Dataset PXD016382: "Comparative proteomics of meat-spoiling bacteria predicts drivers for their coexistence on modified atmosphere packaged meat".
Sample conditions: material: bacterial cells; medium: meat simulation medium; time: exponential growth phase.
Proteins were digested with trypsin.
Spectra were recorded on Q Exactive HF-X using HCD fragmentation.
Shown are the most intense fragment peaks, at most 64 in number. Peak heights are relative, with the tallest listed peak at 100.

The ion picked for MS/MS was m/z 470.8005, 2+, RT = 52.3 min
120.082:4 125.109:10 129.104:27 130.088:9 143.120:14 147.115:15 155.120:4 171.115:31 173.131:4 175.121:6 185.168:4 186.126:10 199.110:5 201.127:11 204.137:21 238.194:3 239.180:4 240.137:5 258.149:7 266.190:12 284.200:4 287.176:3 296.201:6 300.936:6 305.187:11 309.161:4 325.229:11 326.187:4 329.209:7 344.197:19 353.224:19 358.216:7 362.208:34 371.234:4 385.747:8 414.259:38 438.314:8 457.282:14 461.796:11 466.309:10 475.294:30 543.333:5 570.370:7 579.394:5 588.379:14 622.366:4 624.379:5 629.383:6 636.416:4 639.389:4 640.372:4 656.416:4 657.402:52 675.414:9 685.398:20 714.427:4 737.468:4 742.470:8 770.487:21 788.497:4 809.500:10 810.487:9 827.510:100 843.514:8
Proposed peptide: LGLS[Dehydrated]LLGTGK (65%) / LGIS[Dehydrated]LLGTGK (15%) / LGISLLGT[Dehydrated]GK (5%)
Precursor neutral mass: 939.586 Da
Assigned peaks (top candidate):
827.510	y9
657.402	y7
414.259	y9^2+
362.208	y4
171.115	b2
475.294	y5
129.104	y1-H2O
204.137	y2
770.487	y8
344.197	y4-H2O
353.224	b4
147.115	y1
143.120	a2
588.379	y6
457.282	y5-H2O
266.190	b3-H2O
305.187	y3
325.229	a4
461.796	prec-H2O^2+
809.500	y9-H2O
466.309	b5
186.126	y2-H2O
130.088	y1-NH3
810.487	y9-NH3
385.747	y8^2+
438.314	a5
329.209	y7^2+
570.370	y6-H2O
296.201	int. LS[Dehydrated]L
579.394	b6
240.137	int. GLS[Dehydrated]
284.200	b3
639.389	y7-H2O
640.372	y7-NH3
636.416	b7
737.468	b8
287.176	y3-H2O